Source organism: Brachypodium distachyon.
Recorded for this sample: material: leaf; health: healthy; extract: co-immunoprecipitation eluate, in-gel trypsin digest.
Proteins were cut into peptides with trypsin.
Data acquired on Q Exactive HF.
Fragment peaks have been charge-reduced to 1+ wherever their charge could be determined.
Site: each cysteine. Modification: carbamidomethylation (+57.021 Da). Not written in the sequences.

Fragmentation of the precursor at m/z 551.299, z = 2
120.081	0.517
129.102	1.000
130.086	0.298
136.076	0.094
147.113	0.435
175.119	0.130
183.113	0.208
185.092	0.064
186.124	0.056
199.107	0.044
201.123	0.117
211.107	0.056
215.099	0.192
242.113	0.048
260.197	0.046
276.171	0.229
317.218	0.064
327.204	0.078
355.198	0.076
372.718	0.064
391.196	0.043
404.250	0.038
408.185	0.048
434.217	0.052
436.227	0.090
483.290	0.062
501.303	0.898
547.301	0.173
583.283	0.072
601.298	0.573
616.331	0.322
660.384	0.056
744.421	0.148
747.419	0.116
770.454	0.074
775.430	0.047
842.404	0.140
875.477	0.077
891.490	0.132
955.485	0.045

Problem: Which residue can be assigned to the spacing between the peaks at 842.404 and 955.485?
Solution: For a gap of 113.081, the match is leucine or isoleucine (L/I), with residue mass 113.084.

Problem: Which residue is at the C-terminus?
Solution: Lysine, written K.

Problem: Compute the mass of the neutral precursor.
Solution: 1100.583 Da, i.e. (m/z − 1.00728) × 2.

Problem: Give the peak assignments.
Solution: {"120.081": "Imm-F", "129.102": "y1-H2O", "130.086": "y1-NH3", "147.113": "y1", "183.113": "a2", "185.092": "int. PS", "211.107": "b2", "242.113": "int. PSG", "260.197": "y2", "276.171": "int. FK", "317.218": "y3", "355.198": "int. PSGI", "372.718": "y7²⁺", "391.196": "int. FKD", "404.250": "y4", "483.290": "y5-H2O", "501.303": "y5", "583.283": "b5-H2O", "601.298": "b5", "616.331": "y6", "744.421": "y7", "842.404": "b8", "891.490": "y8", "955.485": "b9"}

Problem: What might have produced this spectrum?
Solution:
1. (pyro)-QVFKDPSGIK (99%)

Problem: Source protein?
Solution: 3-oxoacyl-[acyl-carrier-protein] synthase (LOC100838454, I1H029), residues 371 to 380.

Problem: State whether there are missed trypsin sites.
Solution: 1 missed, following K4.